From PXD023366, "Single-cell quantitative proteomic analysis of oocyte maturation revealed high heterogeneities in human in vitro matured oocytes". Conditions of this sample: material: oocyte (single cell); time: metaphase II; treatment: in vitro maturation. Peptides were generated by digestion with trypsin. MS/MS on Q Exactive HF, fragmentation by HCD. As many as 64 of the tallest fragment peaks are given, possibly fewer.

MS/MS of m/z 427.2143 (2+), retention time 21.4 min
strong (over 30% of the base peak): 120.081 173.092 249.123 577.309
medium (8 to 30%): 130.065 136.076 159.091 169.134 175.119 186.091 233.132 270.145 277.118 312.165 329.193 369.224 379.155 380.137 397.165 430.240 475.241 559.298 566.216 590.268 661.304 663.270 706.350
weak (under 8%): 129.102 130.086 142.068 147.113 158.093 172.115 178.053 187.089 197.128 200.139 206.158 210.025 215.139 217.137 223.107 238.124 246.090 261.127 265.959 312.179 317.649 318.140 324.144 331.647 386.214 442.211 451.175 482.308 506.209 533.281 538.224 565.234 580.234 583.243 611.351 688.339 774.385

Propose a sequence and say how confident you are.
- FEFTPGR (confidence 0.99)

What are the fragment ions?
175.119	y1 +R
329.193	y3 +PG
430.240	y4 +T
577.309	y5 +F
706.350	y6 +E
277.118	b2 +FE
158.093	y1-NH3
312.165	y3-NH3
559.298	y5-H2O
688.339	y6-H2O
661.304	b6-H2O
249.123	a2
120.081	immonium F
Probably co-isolated: M[Oxidation]IMNLADYHR [z=3] - b2 261.127, y2 312.179, y3 475.241, b4 506.209, y4 590.268, y6 774.385